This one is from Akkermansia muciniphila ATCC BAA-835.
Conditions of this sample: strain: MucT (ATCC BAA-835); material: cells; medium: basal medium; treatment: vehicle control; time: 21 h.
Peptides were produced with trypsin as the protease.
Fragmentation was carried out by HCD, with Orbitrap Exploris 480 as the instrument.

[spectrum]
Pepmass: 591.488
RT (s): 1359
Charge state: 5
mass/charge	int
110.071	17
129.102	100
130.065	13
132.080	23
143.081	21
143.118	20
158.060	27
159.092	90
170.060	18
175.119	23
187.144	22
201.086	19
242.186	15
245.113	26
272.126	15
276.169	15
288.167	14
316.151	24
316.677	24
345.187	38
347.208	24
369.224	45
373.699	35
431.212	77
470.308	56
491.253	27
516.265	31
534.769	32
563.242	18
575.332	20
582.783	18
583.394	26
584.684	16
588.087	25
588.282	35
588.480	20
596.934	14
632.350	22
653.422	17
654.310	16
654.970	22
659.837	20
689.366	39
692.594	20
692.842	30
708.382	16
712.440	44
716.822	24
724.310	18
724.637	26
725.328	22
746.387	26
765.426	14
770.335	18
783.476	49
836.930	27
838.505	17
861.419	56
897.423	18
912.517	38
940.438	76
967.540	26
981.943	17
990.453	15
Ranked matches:
1) WGGSEKGHVNYPHWSTVGLN[Deamidated]GGGGGTGKR (0.90)
Modified residues: deamidation on N20
Backbone bonds with an ion: 10 of 28
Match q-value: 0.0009
Protein: alpha-L-fucosidase (Amuc_0392, B2UNB9)
Taxon: Akkermansia muciniphila
Annotation:
- imm(H), 110.07
- imm(W), 159.09
- y1, 175.12
- y6++, 288.17
- y7++, 316.68
- y8++, 345.19
- y9++, 373.70
- y10++, 431.21
- y12++, 516.27
- y6, 575.33
- prec-NH3^5, 588.09
- prec-NH3^5 isotope, 588.28
- prec-NH3^5 2nd isotope, 588.48
- y7, 632.35
- y15++, 659.84
- y8, 689.37
- b13-NH3++, 716.82
- b13++, 725.33
- y9, 746.39
- y10, 861.42
- b18-NH3++, 981.94
- b18++, 990.45